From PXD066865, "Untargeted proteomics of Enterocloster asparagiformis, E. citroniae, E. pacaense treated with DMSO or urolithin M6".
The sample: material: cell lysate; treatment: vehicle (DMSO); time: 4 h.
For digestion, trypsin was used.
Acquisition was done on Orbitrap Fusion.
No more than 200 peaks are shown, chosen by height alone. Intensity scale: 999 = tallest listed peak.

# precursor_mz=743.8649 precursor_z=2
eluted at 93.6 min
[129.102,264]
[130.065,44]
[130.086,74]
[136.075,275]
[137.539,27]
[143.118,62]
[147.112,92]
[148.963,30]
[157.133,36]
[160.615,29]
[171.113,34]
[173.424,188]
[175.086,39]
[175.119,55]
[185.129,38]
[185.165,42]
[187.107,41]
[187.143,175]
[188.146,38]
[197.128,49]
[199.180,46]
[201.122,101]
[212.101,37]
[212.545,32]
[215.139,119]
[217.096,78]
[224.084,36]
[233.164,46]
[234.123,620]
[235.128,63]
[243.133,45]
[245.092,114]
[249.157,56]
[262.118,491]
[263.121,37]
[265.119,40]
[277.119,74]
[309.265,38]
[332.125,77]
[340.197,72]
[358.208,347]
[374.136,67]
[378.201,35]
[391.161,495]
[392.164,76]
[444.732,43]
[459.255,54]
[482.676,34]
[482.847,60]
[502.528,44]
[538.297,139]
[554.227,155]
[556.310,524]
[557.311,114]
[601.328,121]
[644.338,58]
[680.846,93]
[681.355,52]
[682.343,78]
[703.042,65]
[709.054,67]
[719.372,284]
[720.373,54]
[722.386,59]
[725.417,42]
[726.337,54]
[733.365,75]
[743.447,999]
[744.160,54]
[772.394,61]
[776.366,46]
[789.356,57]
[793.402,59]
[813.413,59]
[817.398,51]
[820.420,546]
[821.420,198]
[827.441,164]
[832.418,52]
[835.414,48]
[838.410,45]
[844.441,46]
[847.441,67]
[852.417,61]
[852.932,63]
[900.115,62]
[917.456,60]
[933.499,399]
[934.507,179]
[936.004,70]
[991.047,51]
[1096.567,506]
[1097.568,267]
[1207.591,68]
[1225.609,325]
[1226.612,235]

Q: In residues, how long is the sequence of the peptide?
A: Number of residues: 12.

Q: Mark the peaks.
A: 147.112 y1 +K, 358.208 y3 +PN, 459.255 y4 +T, 556.310 y5 +P, 719.372 y6 +Y, 820.420 y7 +T, 933.499 y8 +I, 1096.567 y9 +Y, 1225.609 y10 +E, 262.118 b2 +NF, 391.161 b3 +E, 554.227 b4 +Y, 129.102 y1-H2O, 130.086 y1-NH3, 340.197 y3-H2O, 538.297 y5-H2O, 1207.591 y10-H2O, 245.092 b2-NH3, 374.136 b3-NH3, 234.123 a2, 187.143 int(IT-CO), 197.128 int(IT-H2O), 212.101 int(PN), 215.139 int(IT), 265.119 int(TY), 277.119 int(FE), 378.201 int(YIT), 136.075 imm(Y), 188.146 int(IT-CO) iso1, 235.128 a2 iso1, 263.121 b2 iso1, 392.164 b3 iso1, 557.311 y5 iso1, 720.373 y6 iso1, 821.420 y7 iso1, 934.507 y8 iso1, 1097.568 y9 iso1, 1226.612 y10 iso1

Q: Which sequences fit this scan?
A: NFEYITYPTPNK
Reliability: 99%

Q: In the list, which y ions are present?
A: y1, y3, y4, y5, y6, y7, y8, y9 and y10.

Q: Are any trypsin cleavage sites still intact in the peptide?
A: No.

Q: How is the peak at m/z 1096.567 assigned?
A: The ion at m/z 1096.567 is y9, corresponding to the last 9 residues (YITYPTPNK), charge 1+.